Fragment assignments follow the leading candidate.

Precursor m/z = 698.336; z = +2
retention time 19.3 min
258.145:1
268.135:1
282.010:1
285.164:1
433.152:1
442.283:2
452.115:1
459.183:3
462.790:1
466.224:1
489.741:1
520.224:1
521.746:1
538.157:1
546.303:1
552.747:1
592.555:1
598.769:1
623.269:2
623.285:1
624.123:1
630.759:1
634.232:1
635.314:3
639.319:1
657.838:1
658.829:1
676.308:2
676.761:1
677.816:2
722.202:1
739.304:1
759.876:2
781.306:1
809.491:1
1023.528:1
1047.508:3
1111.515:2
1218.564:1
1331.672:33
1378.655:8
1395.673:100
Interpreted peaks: 268.135: b2-NH3+, 285.164: b2+, 635.314: y5+, 1047.508: y9-CH4SO+, 1111.515: y9+, 1395.673: prec+
Best hit: QRPTYDEM[Oxidation]LAR
Chance of being right: 0.60
Measured neutral mass: 1394.657 Da

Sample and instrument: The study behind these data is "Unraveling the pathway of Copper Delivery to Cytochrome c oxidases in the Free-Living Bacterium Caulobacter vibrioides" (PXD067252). Organism: Caulobacter vibrioides NA1000. Experimental condition: strain: NA1000; material: whole cells. Digestion of the proteins employed trypsin. The mass spectrometer was timsTOF Pro.